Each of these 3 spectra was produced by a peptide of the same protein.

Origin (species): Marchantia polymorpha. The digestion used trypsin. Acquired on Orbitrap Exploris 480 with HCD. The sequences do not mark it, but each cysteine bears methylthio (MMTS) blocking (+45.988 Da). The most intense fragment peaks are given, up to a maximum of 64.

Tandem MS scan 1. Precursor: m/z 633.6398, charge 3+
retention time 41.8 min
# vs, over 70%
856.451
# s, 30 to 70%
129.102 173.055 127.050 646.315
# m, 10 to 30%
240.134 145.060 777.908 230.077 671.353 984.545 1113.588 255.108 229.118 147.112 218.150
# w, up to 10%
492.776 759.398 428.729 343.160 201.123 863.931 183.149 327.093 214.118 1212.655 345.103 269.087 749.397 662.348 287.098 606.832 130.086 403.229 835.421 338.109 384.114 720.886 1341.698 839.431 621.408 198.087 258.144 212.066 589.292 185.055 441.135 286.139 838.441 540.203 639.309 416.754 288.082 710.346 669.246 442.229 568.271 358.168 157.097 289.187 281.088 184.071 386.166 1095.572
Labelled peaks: y1-H2O 129.10 | y1-NH3 130.09 | a2 145.06 | y1 147.11 | int(GV) 157.10 | b2 173.06 | y2-NH3 201.12 | b3-H2O 212.07 | int(GGV) 214.12 | y2 218.15 | int(VE) 229.12 | b3 230.08 | int(EK-H2O) 240.13 | int(EK) 258.14 | int(GVE) 286.14 | int(GDGG) 287.10 | int(DGD) 288.08 | y3 289.19 | b4-H2O 327.09 | int(GGVE) 343.16 | b4 345.10 | b5-H2O 384.11 | int(ENAA) 386.17 | y4 403.23 | y9++ 428.73 | b6-H2O 441.14 | y10++ 492.78 | b7-H2O 540.20 | int(PIGGEN) 568.27 | y6 589.29 | y12++ 606.83 | y7 646.32 | y13-H2O++ 662.35 | b8-H2O 669.25 | y13++ 671.35 | y14++ 720.89 | y15++ 749.40 | y8 759.40 | y16++ 777.91 | y17++ 835.42 | y9-H2O 838.44 | y9-NH3 839.43 | y9 856.45 | y18++ 863.93 | y10 984.55 | y11-H2O 1095.57 | y11 1113.59 | y12 1212.66 | y13 1341.70
Match: GDGDGGVEVEKPIGGENAAK - high

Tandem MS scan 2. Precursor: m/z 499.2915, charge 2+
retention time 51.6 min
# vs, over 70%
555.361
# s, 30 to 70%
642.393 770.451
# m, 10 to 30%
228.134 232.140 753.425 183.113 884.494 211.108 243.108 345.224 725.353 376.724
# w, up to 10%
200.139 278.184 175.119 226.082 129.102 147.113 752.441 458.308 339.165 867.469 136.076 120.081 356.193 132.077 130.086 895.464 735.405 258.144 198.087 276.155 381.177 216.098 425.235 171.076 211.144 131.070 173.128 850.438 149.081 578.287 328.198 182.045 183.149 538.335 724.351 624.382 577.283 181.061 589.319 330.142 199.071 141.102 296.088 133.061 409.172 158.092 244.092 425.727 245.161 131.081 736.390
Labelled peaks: y1-NH3 158.09 | y1 175.12 | int(PL-CO) 183.15 | int(QS-H2O) 198.09 | a2 200.14 | b2-NH3 211.11 | int(PL) 211.14 | int(QS) 216.10 | b2 228.13 | y2 232.14 | int(NQ) 243.11 | y5++ 278.18 | a3 328.20 | int(NQS) 330.14 | b3-NH3 339.17 | y3 345.22 | b3 356.19 | y7-H2O++ 376.72 | y4 458.31 | y5-NH3 538.34 | y5 555.36 | y6-H2O 624.38 | y6 642.39 | y7-H2O 752.44 | y7-NH3 753.43 | y7 770.45 | y8-NH3 867.47 | y8 884.49
Match: LNQSPLLGR - high

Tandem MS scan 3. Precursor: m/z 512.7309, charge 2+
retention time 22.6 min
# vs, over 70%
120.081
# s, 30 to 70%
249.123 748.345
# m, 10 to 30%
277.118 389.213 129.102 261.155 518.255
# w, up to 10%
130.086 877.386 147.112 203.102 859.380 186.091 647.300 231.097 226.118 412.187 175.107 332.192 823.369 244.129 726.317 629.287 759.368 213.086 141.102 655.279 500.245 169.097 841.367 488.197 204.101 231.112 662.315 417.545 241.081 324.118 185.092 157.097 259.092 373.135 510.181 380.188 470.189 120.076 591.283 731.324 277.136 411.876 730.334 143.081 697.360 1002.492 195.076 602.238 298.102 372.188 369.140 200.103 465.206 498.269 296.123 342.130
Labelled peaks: immonium F 120.08 | y1-H2O 129.10 | y1-NH3 130.09 | y1 147.11 | int(ET-CO) 203.10 | int(ET-H2O) 213.09 | int(ET) 231.10 | int(EE-H2O) 241.08 | y2-NH3 244.13 | a2 249.12 | int(EE) 259.09 | y2 261.16 | b2 277.12 | y3 332.19 | y4-NH3 372.19 | y4 389.21 | y5-H2O 500.25 | y5 518.26 | y6-H2O 629.29 | y6 647.30 | y7-H2O 730.33 | y7-NH3 731.32 | y7 748.35 | y8-H2O 859.38 | y8 877.39
Match: FETEEGANK - high

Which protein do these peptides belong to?
Uncharacterized protein (AXG93_4831s1400, A0A176W8N4).

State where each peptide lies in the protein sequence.
GDGDGGVEVEKPIGGENAAK (90-109), FETEEGANK (292-300), LNQSPLLGR (403-411).

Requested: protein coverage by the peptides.
38 of the 477 residues, or 8%.